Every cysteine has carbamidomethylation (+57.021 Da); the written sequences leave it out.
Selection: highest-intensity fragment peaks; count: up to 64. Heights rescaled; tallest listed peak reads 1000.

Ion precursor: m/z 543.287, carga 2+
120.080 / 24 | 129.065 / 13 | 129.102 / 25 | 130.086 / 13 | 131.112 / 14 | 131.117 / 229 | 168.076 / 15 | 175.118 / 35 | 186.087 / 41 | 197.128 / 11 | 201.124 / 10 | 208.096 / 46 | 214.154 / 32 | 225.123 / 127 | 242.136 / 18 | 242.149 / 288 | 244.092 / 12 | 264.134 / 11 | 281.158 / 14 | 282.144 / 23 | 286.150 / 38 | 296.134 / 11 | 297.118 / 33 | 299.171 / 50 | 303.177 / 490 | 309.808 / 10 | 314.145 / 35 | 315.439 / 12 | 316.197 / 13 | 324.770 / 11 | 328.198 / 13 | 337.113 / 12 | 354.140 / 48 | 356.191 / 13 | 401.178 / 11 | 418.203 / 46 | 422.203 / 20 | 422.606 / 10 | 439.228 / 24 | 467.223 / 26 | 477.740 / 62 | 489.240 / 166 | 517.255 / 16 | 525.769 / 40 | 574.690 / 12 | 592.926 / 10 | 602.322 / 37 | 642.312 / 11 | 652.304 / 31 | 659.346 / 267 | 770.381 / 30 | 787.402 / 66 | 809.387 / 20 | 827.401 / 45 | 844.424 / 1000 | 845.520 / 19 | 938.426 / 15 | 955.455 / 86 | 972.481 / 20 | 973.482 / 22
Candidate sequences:
- LQGQGIADQR (confidence 99%)
Modifications: none | Bonds covered: 9 of 9 | Source protein: Band 7 protein (Fjoh_1007, A5FL74) | Residues: 210-219 | Protein's organism: Flavobacterium johnsoniae | Order not shown by the fragments: none
Peak identities:
- 175.118: y1
- 186.087: QG internal
- 214.154: a2
- 225.123: b2-17
- 242.149: b2
- 244.092: DQ internal
- 281.158: b3-18
- 282.144: b3-17
- 286.150: y2-17
- 299.171: b3
- 303.177: y2
- 314.145: QGQ internal
- 356.191: GQGI internal
- 401.178: y3-17
- 418.203: y3
- 467.223: b5-17
- 477.740: y9-18^2+
- 489.240: y4
- 602.322: y5
- 642.312: y6-17
- 659.346: y6
- 770.381: y7-17
- 787.402: y7
- 827.401: y8-17
- 844.424: y8
- 955.455: y9-17
- 972.481: y9
- 973.482: y9 isotope

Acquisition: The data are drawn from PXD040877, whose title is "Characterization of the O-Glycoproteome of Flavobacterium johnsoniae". Sample from Flavobacterium johnsoniae UW101. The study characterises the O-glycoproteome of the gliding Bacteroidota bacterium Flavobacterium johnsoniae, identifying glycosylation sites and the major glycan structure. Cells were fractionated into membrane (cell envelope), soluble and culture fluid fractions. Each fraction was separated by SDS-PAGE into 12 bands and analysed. Sample details: strain: UW101; extract: SDS-PAGE gel bands, trypsin digest. Digest: trypsin. Mass spectrometer: Orbitrap Fusion Lumos.